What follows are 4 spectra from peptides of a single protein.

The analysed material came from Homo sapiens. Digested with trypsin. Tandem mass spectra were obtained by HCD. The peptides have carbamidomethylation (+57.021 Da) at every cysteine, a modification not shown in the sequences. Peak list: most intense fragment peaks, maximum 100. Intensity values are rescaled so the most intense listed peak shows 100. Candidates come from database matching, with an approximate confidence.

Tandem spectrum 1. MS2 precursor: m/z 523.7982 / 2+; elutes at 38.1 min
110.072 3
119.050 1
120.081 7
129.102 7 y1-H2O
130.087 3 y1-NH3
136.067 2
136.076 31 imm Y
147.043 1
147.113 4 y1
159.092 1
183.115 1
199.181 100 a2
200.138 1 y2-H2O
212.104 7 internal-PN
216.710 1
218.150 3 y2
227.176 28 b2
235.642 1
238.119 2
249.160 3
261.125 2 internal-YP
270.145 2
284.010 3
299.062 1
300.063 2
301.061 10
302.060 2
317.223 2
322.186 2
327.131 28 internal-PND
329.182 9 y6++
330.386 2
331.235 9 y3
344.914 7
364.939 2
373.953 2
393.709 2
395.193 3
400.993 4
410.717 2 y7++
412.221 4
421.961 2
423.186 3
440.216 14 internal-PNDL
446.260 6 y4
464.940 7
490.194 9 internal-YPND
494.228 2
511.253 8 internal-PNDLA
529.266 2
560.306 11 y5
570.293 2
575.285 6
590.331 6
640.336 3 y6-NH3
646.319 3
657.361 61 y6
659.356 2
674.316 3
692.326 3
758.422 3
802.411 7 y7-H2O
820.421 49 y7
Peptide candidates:
- IIYPNDLAK - firm

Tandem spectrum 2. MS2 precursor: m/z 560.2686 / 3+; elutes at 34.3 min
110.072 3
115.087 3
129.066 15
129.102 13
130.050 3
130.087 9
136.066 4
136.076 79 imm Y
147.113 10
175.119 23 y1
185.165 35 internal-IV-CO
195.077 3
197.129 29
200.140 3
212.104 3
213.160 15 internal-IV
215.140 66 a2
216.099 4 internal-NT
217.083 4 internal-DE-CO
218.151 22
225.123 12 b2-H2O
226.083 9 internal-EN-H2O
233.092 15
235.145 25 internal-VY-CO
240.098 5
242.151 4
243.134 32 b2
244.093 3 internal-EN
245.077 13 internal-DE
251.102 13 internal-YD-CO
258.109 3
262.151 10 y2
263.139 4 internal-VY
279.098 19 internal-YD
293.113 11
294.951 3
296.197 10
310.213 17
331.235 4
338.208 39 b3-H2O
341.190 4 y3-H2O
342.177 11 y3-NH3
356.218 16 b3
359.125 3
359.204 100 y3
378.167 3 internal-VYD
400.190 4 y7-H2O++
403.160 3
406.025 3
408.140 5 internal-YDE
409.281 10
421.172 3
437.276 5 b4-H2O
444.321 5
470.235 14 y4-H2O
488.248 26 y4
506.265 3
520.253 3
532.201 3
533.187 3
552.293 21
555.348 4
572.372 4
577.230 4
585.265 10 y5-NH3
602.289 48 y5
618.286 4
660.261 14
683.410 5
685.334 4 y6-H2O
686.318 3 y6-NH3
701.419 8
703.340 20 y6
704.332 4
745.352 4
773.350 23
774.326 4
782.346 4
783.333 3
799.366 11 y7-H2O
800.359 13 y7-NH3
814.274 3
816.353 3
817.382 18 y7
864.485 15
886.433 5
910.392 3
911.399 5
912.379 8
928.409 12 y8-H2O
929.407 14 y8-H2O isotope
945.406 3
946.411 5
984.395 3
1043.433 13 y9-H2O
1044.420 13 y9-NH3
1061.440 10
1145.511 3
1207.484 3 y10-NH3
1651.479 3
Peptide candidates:
- EIIVYDENTNEPSR - firm

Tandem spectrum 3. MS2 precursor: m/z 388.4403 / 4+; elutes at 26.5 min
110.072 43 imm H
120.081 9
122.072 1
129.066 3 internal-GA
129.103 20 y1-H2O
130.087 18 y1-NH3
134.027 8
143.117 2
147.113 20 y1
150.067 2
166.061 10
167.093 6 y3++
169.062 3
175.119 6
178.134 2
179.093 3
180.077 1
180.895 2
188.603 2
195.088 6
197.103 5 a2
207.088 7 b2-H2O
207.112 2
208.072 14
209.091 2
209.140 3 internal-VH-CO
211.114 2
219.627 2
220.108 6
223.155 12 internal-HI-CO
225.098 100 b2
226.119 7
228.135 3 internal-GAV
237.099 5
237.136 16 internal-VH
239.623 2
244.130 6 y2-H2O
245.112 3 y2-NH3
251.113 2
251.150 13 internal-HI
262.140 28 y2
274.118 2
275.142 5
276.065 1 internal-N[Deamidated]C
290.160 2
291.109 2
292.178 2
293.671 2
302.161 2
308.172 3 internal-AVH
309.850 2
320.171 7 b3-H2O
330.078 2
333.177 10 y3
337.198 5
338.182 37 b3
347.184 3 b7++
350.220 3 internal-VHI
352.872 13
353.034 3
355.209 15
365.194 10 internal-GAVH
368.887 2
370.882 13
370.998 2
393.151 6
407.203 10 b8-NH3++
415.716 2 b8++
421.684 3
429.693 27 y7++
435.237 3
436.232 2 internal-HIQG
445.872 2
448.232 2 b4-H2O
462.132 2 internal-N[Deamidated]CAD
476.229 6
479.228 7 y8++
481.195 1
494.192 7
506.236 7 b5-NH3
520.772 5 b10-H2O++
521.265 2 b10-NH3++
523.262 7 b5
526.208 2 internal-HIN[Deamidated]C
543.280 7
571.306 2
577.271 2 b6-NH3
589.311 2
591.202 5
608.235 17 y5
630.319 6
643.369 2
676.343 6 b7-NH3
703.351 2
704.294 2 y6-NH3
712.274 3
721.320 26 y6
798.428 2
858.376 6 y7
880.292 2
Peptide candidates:
- SHIQGAVHIN[Deamidated]CADK - firm

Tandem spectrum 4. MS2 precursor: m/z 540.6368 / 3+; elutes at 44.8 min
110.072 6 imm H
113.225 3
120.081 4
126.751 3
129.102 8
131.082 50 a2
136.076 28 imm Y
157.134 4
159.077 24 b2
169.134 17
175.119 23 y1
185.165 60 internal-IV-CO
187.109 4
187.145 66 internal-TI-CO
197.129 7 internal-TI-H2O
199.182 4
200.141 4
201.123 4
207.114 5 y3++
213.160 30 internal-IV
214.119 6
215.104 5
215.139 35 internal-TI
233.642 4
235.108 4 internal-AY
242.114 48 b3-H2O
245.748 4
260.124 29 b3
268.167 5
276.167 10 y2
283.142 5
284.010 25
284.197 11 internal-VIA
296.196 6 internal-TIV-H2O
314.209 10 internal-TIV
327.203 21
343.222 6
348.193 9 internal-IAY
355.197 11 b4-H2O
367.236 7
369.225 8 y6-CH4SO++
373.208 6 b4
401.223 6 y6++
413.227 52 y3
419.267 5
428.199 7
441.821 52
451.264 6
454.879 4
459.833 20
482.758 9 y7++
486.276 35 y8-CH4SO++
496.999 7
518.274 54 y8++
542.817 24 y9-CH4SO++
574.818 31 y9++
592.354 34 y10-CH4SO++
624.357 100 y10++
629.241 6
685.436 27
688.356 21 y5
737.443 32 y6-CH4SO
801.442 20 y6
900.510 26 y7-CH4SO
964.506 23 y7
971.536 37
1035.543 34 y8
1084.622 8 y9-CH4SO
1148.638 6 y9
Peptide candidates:
- SATIVIAYLM[Oxidation]KHTR - firm

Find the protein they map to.
Dual specificity protein phosphatase 10 (DUSP10, Q9Y6W6).

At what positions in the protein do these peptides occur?
IIYPNDLAK (149-157), SHIQGAVHINCADK (186-199), EIIVYDENTNEPSR (232-245), SATIVIAYLMKHTR (415-428).

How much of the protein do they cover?
Sequence coverage: 51/482 residues, 11%.